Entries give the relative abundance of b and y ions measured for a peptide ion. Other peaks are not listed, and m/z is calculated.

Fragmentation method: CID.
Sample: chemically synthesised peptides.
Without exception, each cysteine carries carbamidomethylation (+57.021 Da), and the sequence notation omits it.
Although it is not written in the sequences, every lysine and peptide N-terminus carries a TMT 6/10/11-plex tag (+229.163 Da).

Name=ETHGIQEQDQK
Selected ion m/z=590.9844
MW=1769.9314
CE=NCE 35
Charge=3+
| m/z | RA | annotation |
| :--- | :--- | :--- |
| 299.163 | 1177 | b3^2+ |
| 327.674 | 2646 | b4^2+ |
| 359.213 | 1177 | b1 |
| 374.214 | 441 | y4^2+ |
| 376.276 | 6177 | y1 |
| 384.216 | 1765 | b5^2+ |
| 438.735 | 735 | y5^2+ |
| 448.245 | 6323 | b6^2+ |
| 460.260 | 1471 | b2 |
| 502.764 | 1765 | y6^2+ |
| 504.334 | 6616 | y2 |
| 512.767 | 7061 | b7^2+ |
| 559.306 | 10000 | y7^2+ |
| 576.796 | 7646 | b8^2+ |
| 597.319 | 1765 | b3 |
| 619.361 | 5439 | y3 |
| 634.309 | 7207 | b9^2+ |
| 654.341 | 1617 | b4 |
| 656.346 | 441 | y9^2+ |
| 698.339 | 2354 | b10^2+ |
| 706.870 | 588 | y10^2+ |
| 747.420 | 3381 | y4 |
| 767.425 | 4558 | b5 |
| 876.462 | 3088 | y5 |
| 895.484 | 883 | b6 |
| 1004.521 | 588 | y6 |
| 1024.526 | 883 | b7 |
$$$$

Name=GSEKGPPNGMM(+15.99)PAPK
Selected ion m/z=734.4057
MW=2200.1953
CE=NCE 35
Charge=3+
| m/z | RA | annotation |
| :--- | :--- | :--- |
| 459.276 | 500 | b5^2+ |
| 473.328 | 3000 | y2 |
| 503.266 | 500 | b3 |
| 507.803 | 500 | b6^2+ |
| 613.351 | 10000 | b8^2+ |
| 641.418 | 3501 | y4 |
| 642.836 | 1500 | y10^2+ |
| 707.382 | 8999 | b10^2+ |
| 780.899 | 2000 | b11^2+ |
| 864.944 | 1000 | b13^2+ |
| 913.471 | 1000 | b14^2+ |
| 917.546 | 500 | b5 |
| 976.516 | 2500 | y7 |
| 1014.598 | 500 | b6 |
$$$$

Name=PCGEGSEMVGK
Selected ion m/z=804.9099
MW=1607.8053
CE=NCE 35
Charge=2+
| m/z | RA | annotation |
| :--- | :--- | :--- |
| 376.276 | 2700 | y1 |
| 433.297 | 8901 | y2 |
| 487.254 | 2600 | b2 |
| 532.366 | 4299 | y3 |
| 533.276 | 700 | y8^2+ |
| 544.275 | 1700 | b3 |
| 561.787 | 400 | y9^2+ |
| 641.802 | 400 | y10^2+ |
| 663.406 | 7300 | y4 |
| 673.318 | 10000 | b4 |
| 730.339 | 2500 | b5 |
| 792.449 | 2000 | y5 |
| 817.371 | 1600 | b6 |
| 879.481 | 2200 | y6 |
| 936.502 | 9902 | y7 |
| 946.414 | 8398 | b7 |
| 1065.545 | 1700 | y8 |
| 1077.454 | 6499 | b8 |
| 1122.566 | 4399 | y9 |
| 1176.523 | 7500 | b9 |
| 1233.544 | 2600 | b10 |
| 1282.597 | 1200 | y10 |
$$$$

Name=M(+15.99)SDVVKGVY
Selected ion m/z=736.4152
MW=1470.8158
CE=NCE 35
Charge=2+
| m/z | RA | annotation |
| :--- | :--- | :--- |
| 377.206 | 600 | b1 |
| 464.238 | 200 | b2 |
| 567.833 | 2600 | b6^2+ |
| 579.265 | 3501 | b3 |
| 596.344 | 1400 | b7^2+ |
| 645.878 | 10000 | b8^2+ |
| 678.333 | 400 | b4 |
| 695.429 | 2900 | y4 |
| 777.401 | 700 | b5 |
| 794.497 | 1100 | y5 |
| 893.566 | 6602 | y6 |
| 1008.593 | 700 | y7 |
| 1095.625 | 1700 | y8 |
$$$$

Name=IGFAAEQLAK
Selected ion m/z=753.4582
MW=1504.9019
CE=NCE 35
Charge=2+
| m/z | RA | annotation |
| :--- | :--- | :--- |
| 343.254 | 3501 | b1 |
| 376.276 | 4700 | y1 |
| 400.276 | 2200 | b2 |
| 447.313 | 5400 | y2 |
| 547.344 | 4900 | b3 |
| 560.397 | 3301 | y3 |
| 618.381 | 5400 | b4 |
| 688.456 | 5298 | y4 |
| 689.418 | 4600 | b5 |
| 817.498 | 3799 | y5 |
| 818.461 | 5801 | b6 |
| 888.535 | 5498 | y6 |
| 946.520 | 4299 | b7 |
| 959.572 | 5200 | y7 |
| 1059.604 | 4600 | b8 |
| 1106.641 | 1700 | y8 |
| 1130.641 | 4399 | b9 |
| 1163.662 | 10000 | y9 |
$$$$

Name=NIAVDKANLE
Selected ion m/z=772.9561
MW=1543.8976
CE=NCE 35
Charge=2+
| m/z | RA | annotation |
| :--- | :--- | :--- |
| 344.213 | 2800 | b1 |
| 457.297 | 2200 | b2 |
| 528.334 | 2900 | b3 |
| 550.347 | 2400 | b6^2+ |
| 585.866 | 3101 | b7^2+ |
| 601.353 | 100 | y9^2+ |
| 627.403 | 1899 | b4 |
| 642.887 | 8901 | b8^2+ |
| 699.429 | 7500 | b9^2+ |
| 742.430 | 10000 | b5 |
| 803.482 | 9302 | y5 |
| 918.509 | 2400 | y6 |
| 1017.578 | 2300 | y7 |
| 1088.615 | 4299 | y8 |
| 1099.688 | 300 | b6 |
| 1170.725 | 400 | b7 |
| 1201.699 | 1700 | y9 |
$$$$

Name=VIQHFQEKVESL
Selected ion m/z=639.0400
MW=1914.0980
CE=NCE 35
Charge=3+
| m/z | RA | annotation |
| :--- | :--- | :--- |
| 219.134 | 172 | y2 |
| 329.239 | 862 | b1 |
| 354.224 | 6035 | b4^2+ |
| 427.758 | 2931 | b5^2+ |
| 442.323 | 1379 | b2 |
| 447.245 | 172 | y4 |
| 491.787 | 3620 | b6^2+ |
| 531.306 | 345 | y7^2+ |
| 556.309 | 5518 | b7^2+ |
| 570.381 | 10000 | b3 |
| 604.840 | 1207 | y8^2+ |
| 673.369 | 1207 | y9^2+ |
| 707.440 | 7757 | b4 |
| 734.937 | 2241 | b8^2+ |
| 737.399 | 172 | y10^2+ |
| 784.472 | 1207 | b9^2+ |
| 793.941 | 345 | y11^2+ |
| 804.503 | 2931 | y5 |
| 848.993 | 862 | b10^2+ |
| 854.509 | 1207 | b5 |
| 933.545 | 3620 | y6 |
| 1061.604 | 3965 | y7 |
| 1208.672 | 1379 | y8 |
$$$$

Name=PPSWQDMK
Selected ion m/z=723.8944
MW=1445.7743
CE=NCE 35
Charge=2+
| m/z | RA | annotation |
| :--- | :--- | :--- |
| 376.276 | 1899 | y1 |
| 424.276 | 200 | b2 |
| 507.316 | 10000 | y2 |
| 511.308 | 900 | b3 |
| 512.260 | 200 | y6^2+ |
| 560.787 | 400 | y7^2+ |
| 622.343 | 1300 | y3 |
| 697.387 | 2000 | b4 |
| 750.402 | 1100 | y4 |
| 825.446 | 700 | b5 |
| 936.481 | 800 | y5 |
| 940.473 | 10000 | b6 |
| 1023.513 | 600 | y6 |
| 1071.513 | 900 | b7 |
| 1120.566 | 2700 | y7 |
$$$$

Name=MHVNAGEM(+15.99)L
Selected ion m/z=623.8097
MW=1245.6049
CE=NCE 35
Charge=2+
| m/z | RA | annotation |
| :--- | :--- | :--- |
| 279.137 | 800 | y2 |
| 356.194 | 100 | b4^2+ |
| 361.211 | 100 | b1 |
| 391.713 | 200 | b5^2+ |
| 408.180 | 100 | y3 |
| 420.223 | 500 | b6^2+ |
| 465.201 | 300 | y4 |
| 484.745 | 2900 | b7^2+ |
| 498.270 | 500 | b2 |
| 536.238 | 700 | y5 |
| 558.262 | 10000 | b8^2+ |
| 597.338 | 1300 | b3 |
| 650.281 | 600 | y6 |
| 711.381 | 1200 | b4 |
| 749.350 | 200 | y7 |
| 782.418 | 1500 | b5 |
| 839.440 | 500 | b6 |
| 886.409 | 100 | y8 |
| 968.482 | 1899 | b7 |
$$$$

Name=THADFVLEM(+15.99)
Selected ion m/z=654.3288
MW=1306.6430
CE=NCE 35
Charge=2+
| m/z | RA | annotation |
| :--- | :--- | :--- |
| 295.096 | 1600 | y2 |
| 331.218 | 200 | b1 |
| 401.208 | 2500 | b5^2+ |
| 408.180 | 3601 | y3 |
| 450.742 | 7900 | b6^2+ |
| 468.277 | 600 | b2 |
| 489.223 | 200 | y8^2+ |
| 507.248 | 4399 | y4 |
| 539.314 | 700 | b3 |
| 571.806 | 10000 | b8^2+ |
| 769.344 | 200 | y6 |
| 801.409 | 2000 | b5 |
| 840.381 | 200 | y7 |
| 900.478 | 9399 | b6 |
| 1013.562 | 7500 | b7 |
| 1142.604 | 3000 | b8 |
$$$$

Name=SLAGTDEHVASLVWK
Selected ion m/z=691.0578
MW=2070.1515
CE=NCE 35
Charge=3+
| m/z | RA | annotation |
| :--- | :--- | :--- |
| 317.202 | 100 | b1 |
| 331.215 | 100 | y3^2+ |
| 376.276 | 3799 | y1 |
| 430.286 | 200 | b2 |
| 431.273 | 100 | y5^2+ |
| 501.323 | 200 | b3 |
| 516.326 | 200 | y7^2+ |
| 520.764 | 6299 | b8^2+ |
| 558.345 | 200 | b4 |
| 562.355 | 9600 | y2 |
| 570.298 | 8301 | b9^2+ |
| 584.856 | 600 | y8^2+ |
| 605.817 | 5601 | b10^2+ |
| 649.333 | 5098 | b11^2+ |
| 659.393 | 1600 | b5 |
| 661.423 | 6401 | y3 |
| 705.875 | 1600 | b12^2+ |
| 706.890 | 1300 | y10^2+ |
| 755.409 | 10000 | b13^2+ |
| 757.414 | 400 | y11^2+ |
| 774.508 | 4299 | y4 |
| 785.925 | 200 | y12^2+ |
| 821.444 | 200 | y13^2+ |
| 848.449 | 2600 | b14^2+ |
| 861.540 | 2900 | y5 |
| 877.986 | 200 | y14^2+ |
| 903.462 | 2200 | b7 |
| 932.577 | 3999 | y6 |
| 1031.645 | 700 | y7 |
| 1040.521 | 300 | b8 |
$$$$

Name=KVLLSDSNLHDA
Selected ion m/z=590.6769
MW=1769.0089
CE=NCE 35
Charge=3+
| m/z | RA | annotation |
| :--- | :--- | :--- |
| 342.141 | 779 | y3 |
| 343.752 | 390 | b2^2+ |
| 386.167 | 130 | y7^2+ |
| 400.294 | 649 | b3^2+ |
| 455.225 | 130 | y4 |
| 456.836 | 649 | b4^2+ |
| 500.352 | 260 | b5^2+ |
| 557.865 | 1948 | b6^2+ |
| 569.268 | 390 | y5 |
| 601.381 | 649 | b7^2+ |
| 656.300 | 390 | y6 |
| 658.403 | 4807 | b8^2+ |
| 714.945 | 10000 | b9^2+ |
| 771.327 | 130 | y7 |
| 783.474 | 260 | b10^2+ |
| 799.581 | 649 | b3 |
$$$$

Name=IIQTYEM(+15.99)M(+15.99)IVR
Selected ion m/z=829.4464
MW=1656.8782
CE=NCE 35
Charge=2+
| m/z | RA | annotation |
| :--- | :--- | :--- |
| 343.254 | 10000 | b1 |
| 456.338 | 7500 | b2 |
| 584.397 | 5000 | b3 |
| 681.342 | 2500 | y5 |
| 685.445 | 7500 | b4 |
| 848.508 | 2500 | b5 |
| 973.448 | 2500 | y7 |
| 977.551 | 7500 | b6 |
| 1074.496 | 5000 | y8 |
| 1202.554 | 5000 | y9 |
| 1315.638 | 7500 | y10 |
$$$$